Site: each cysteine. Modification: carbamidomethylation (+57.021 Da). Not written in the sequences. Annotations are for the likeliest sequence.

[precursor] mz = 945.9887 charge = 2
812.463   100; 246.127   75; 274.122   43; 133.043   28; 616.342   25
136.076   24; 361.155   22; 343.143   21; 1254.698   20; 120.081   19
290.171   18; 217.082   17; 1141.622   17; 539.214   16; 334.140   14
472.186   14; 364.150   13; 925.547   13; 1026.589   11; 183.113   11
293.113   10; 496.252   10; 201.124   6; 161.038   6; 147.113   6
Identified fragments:
147.113 y1
616.342 y6
812.463 y8
925.547 y9
1026.589 y10
1141.622 y11
1254.698 y12
274.122 b2
361.155 b3
343.143 b3-H2O
472.186 b4-H2O
133.043 a1
246.127 a2
183.113 internal LS-H2O
201.124 internal LS
217.082 internal SE
364.150 internal SEF
496.252 internal PVGNQ
120.081 immonium F
Proposed sequence: CLSEFLDTLPVGNQGLK - 99%
Modifications: only the fixed ones
Formula: C83H135N21O27S
Calculated mass: 1889.9557 Da
Precursor error: +3.8 ppm
Explained intensity: 84%
Bond coverage: 9 of 16
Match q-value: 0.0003
Protein match: Hexokinase-3 (HK3, F6Z3G9)
Protein positions: 146-162
Measured neutral mass: 1889.963 Da

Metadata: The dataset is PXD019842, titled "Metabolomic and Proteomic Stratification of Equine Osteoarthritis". Derived from Equus caballus. The sample: material: synovial fluid; extract: ProteoMiner depleted. Proteins were cut into peptides with trypsin. The peptides were measured on Q Exactive.